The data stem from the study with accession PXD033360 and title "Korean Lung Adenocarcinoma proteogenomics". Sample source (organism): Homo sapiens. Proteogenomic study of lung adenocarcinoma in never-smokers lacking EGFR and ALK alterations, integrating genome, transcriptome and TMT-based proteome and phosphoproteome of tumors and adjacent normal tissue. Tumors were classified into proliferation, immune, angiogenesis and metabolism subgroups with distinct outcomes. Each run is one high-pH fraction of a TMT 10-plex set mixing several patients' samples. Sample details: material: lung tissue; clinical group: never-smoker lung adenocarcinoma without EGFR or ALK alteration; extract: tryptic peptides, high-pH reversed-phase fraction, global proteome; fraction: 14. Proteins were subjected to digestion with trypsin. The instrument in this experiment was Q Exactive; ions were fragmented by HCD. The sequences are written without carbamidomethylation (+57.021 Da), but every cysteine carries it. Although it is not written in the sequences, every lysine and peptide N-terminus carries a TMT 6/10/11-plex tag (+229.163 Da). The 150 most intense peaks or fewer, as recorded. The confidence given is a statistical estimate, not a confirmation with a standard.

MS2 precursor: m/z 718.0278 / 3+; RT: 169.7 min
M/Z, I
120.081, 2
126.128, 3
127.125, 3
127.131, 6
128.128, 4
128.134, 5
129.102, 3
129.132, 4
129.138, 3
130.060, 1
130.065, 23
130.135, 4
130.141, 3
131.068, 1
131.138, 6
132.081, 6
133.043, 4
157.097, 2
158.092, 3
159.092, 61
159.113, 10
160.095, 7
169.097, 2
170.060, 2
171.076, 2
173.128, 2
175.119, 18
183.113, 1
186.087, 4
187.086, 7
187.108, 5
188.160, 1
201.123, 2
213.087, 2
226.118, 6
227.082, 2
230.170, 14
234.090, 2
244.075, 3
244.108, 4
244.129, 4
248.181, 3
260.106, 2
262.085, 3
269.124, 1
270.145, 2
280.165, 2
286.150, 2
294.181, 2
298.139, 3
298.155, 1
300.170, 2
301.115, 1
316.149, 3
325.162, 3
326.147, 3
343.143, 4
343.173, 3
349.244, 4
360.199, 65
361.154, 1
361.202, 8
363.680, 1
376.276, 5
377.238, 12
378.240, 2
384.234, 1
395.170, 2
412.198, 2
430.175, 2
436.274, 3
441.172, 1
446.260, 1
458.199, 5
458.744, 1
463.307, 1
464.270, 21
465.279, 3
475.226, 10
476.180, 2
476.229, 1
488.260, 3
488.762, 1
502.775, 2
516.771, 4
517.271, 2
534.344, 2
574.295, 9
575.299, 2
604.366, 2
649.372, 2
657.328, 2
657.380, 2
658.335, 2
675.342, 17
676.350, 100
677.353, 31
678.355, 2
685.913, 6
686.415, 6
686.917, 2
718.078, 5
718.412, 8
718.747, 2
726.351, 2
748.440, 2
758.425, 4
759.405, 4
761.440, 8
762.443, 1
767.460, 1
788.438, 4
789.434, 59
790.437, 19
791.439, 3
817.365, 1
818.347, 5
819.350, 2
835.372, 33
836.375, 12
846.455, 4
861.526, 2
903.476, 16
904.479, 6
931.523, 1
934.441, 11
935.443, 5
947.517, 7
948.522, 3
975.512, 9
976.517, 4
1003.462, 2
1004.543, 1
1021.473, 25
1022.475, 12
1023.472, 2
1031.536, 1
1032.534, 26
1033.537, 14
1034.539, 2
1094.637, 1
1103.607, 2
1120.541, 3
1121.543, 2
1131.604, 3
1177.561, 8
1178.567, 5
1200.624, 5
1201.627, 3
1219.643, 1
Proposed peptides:
- FSPDLWGVSVCTVDGQR (confident)
Modified residues: only the fixed ones
Molecular formula: C92[13C]4H147N24[15N]O29S
Calculated monoisotopic mass: 2151.0622 Da
Error: -0.3 ppm
Backbone bonds with an ion: 14 of 16
Measured neutral mass: 2151.062 Da
Ions assigned:
imm(F): 120.081
reporter ion: 126.128
reporter ion: 127.125
reporter ion: 127.131
reporter ion: 128.128
reporter ion: 128.134
int(GV-CO): 129.102
reporter ion: 129.132
reporter ion: 129.138
reporter ion: 130.135
reporter ion: 130.141
reporter ion: 131.138
imm(C(cam)): 133.043
int(GV): 157.097
y1-NH3: 158.092
imm(W): 159.092
int(VS-CO): 159.113
imm(W) 13C: 160.095
int(VS-H2O): 169.097
int(TV-CO): 173.128
y1: 175.119
int(TV-H2O): 183.113
int(GQ): 186.087
int(VS): 187.108
int(TV): 201.123
int(PD): 213.087
int(GVS-H2O): 226.118
intact tag: 230.170
int(CT-CO): 234.090
int(CT-H2O): 244.075
int(WG): 244.108
int(GVS): 244.129
int(VC): 260.106
int(CT): 262.085
y2-NH3: 286.150
int(TVD-H2O): 298.139
int(LW): 300.170
int(DGQ): 301.115
int(TVD): 316.149
int(VCT-H2O): 343.143
y3-NH3: 343.173
a1: 349.244
y3: 360.199
int(VCT): 361.154
y3 13C: 361.202
b1: 377.238
b1 13C: 378.240
a2: 436.274
b2-H2O: 446.260
y4-NH3: 458.199
b2: 464.270
y4: 475.226
int(CTVD): 476.180
y4 13C: 476.229
y5: 574.295
y5 13C: 575.299
y6-H2O: 657.328
b4-H2O: 658.335
y6: 675.342
b4: 676.350
b4 13C: 677.353
b4 13C2: 678.355
a5: 761.440
a5 13C: 762.443
b5: 789.434
b5 13C: 790.437
b5 13C2: 791.439
y7-H2O: 817.365
y7-NH3: 818.347
y7-NH3 13C: 819.350
y7: 835.372
y7 13C: 836.375
y8: 934.441
y8 13C: 935.443
a6: 947.517
a6 13C: 948.522
b6: 975.512
b6 13C: 976.517
y9-H2O: 1003.462
a7: 1004.543
y9: 1021.473
y9 13C: 1022.475
y9 13C2: 1023.472
b7: 1032.534
b7 13C: 1033.537
b7 13C2: 1034.539
a8: 1103.607
y10: 1120.541
y10 13C: 1121.543
b8: 1131.604
y11: 1177.561
y11 13C: 1178.567
b9-H2O: 1200.624
b9-H2O 13C: 1201.627